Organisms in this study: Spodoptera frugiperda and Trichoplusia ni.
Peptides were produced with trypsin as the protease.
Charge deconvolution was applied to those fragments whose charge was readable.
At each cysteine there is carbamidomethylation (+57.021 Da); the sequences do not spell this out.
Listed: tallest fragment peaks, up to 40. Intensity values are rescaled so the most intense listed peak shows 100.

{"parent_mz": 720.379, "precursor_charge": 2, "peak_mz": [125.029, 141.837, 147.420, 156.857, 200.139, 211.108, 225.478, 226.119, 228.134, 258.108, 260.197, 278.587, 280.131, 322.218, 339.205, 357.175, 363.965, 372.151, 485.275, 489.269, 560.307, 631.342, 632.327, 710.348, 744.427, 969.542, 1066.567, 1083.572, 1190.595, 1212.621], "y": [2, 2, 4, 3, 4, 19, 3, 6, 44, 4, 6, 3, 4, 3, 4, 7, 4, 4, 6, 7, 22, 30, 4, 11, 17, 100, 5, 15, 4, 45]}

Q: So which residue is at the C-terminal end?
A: Lysine, K.

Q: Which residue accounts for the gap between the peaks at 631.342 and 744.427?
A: Gap of 113.085 observed, consistent with residue mass 113.084 for leucine or isoleucine (L/I).

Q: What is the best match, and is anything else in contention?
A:
  VQENPQLAANDLK [almost certain]

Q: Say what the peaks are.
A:
ion	m/z
y(9)	969.542
y(11)	1212.621
b(2)	228.134
y(6)	631.342
y(5)	560.307
b(2)-NH3	211.108
y(7)	744.427
y(10)	1083.572
y(4)	489.269
b(3)	357.175
y(2)	260.197
y(9)++	485.275
int(PQ)	226.119
y(10)-NH3	1066.567
a(2)	200.139
int(QE)	258.108
int(QEN)	372.151
int(PQL)	339.205

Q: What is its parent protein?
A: AF4/FMR2 family member lilli (LOC118271319, A0A9R0EUP0, Spodoptera frugiperda), residues 228 to 240 (other genes whose proteins hold it: 2).

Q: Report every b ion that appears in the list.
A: b2 and b3.